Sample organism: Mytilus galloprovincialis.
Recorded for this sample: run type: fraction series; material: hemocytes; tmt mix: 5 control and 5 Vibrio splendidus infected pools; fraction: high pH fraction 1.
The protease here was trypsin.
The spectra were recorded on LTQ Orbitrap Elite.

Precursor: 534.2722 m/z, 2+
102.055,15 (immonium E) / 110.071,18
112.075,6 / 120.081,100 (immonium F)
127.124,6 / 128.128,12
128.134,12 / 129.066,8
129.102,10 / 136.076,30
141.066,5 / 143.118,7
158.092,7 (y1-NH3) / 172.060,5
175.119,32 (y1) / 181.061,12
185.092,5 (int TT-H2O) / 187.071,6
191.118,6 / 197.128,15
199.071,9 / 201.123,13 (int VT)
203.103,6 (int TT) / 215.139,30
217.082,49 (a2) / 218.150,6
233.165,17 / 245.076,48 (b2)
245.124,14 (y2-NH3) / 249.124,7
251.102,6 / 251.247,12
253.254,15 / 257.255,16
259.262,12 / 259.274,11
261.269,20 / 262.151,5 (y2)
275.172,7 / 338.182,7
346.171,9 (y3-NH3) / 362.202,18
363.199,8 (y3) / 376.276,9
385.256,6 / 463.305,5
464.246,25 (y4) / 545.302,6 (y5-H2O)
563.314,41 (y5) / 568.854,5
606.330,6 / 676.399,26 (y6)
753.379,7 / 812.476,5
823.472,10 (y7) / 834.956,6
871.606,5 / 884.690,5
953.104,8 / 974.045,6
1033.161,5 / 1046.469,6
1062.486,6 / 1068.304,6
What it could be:
#1 DEFIVTTSR (99%)
Mods: none; Theoretical neutral mass: 1066.5295 Da; Backbone bonds with an ion: 7 of 8; Measured neutral mass: 1066.530 Da; Residues whose order the peaks leave open: D1-E2